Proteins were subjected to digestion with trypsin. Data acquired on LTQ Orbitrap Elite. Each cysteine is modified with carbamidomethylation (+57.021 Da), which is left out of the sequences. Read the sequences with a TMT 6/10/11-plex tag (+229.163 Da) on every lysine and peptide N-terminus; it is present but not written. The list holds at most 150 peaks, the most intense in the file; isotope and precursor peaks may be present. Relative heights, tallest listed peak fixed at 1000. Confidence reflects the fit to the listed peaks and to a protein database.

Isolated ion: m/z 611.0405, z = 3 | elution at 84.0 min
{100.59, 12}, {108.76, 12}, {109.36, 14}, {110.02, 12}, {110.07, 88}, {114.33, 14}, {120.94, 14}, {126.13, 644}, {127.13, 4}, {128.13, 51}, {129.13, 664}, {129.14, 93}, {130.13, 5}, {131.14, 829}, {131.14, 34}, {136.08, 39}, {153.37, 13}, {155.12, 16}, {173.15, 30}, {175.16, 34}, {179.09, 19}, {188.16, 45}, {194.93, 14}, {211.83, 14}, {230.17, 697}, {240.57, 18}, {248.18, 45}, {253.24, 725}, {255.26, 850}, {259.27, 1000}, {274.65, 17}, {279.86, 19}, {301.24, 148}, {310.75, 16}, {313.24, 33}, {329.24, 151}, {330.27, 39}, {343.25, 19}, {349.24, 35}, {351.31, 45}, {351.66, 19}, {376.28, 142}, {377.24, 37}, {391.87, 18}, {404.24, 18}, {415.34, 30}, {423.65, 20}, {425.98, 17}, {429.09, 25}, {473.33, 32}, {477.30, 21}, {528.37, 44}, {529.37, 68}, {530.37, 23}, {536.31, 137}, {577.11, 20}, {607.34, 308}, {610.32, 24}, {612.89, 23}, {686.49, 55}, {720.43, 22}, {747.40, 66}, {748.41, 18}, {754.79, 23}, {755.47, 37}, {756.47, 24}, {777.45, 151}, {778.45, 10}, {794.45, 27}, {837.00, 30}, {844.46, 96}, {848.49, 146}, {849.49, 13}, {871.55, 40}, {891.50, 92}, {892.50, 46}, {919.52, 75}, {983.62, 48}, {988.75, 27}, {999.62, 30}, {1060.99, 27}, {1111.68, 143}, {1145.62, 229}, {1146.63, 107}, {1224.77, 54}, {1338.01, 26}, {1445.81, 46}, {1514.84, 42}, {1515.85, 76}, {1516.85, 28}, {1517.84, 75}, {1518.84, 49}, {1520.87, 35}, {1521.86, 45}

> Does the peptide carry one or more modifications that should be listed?
No modifications to list.

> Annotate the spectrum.
376.28: y1 +K
536.31: y2 +C
607.34: y3 +A
720.43: y4 +I
777.45: y5 +G
848.49: y6 +A
919.52: y7 +A
1145.62: y9 +PE
329.24: b1 +V
686.49: b2 +K
983.62: b5 +PEA
1111.68: b7 +AG
1224.77: b8 +I
612.89: b8^2+
301.24: a1
230.17: whole tag
126.13: tag reporter
127.13: tag reporter
128.13: tag reporter
129.13: tag reporter
129.14: tag reporter
130.13: tag reporter
131.14: tag reporter
131.14: tag reporter
778.45: y5 13C
849.49: y6 13C

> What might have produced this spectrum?
VKPEAAGIACK
ID confidence: confident, 99%